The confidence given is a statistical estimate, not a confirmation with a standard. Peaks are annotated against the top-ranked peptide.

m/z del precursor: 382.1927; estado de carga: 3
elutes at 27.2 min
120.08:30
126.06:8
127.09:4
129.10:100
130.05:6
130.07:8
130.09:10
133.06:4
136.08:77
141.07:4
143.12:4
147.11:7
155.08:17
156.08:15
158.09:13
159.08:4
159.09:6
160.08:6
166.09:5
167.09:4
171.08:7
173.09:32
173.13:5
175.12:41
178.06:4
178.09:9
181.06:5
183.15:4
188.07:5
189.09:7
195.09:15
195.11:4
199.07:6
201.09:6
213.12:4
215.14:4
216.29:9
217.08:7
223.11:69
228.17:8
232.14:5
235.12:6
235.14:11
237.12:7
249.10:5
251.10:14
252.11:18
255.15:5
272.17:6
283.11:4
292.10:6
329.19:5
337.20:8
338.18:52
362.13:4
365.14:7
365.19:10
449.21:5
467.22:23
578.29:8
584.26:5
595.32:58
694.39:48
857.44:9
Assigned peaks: {"imm. Y": 136.08, "y(1)-NH3": 158.09, "a(2)": 173.09, "y(1)": 175.12, "int(ES-CO)": 189.09, "int(ES-H2O)": 199.07, "b(2)": 201.09, "int(ES)": 217.08, "int(SY-CO)": 223.11, "int(VK)": 228.17, "int(SY)": 251.10, "y(2)": 338.18, "y(3)-H2O": 449.21, "y(3)": 467.22, "y(4)-NH3": 578.29, "y(4)": 595.32, "y(5)": 694.39, "y(6)": 857.44}
Suggested sequence: AESYVKEYR
Estimated probability: 99%
Modified residues: none | Formula: C51H77N13O17 | Mass error: +0.2 ppm | Intensity explained: 53% | Bonds covered: 7 of 8 | Neutral mass: 1143.556 Da | Residues the ladder does not order: A1-E2

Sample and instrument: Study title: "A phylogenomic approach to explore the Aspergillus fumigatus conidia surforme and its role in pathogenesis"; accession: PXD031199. Recorded for this sample: material: conidial surface peptides (trypsin shaving); medium: potato dextrose agar. Digestion protease: trypsin. Instrument | Q Exactive HF.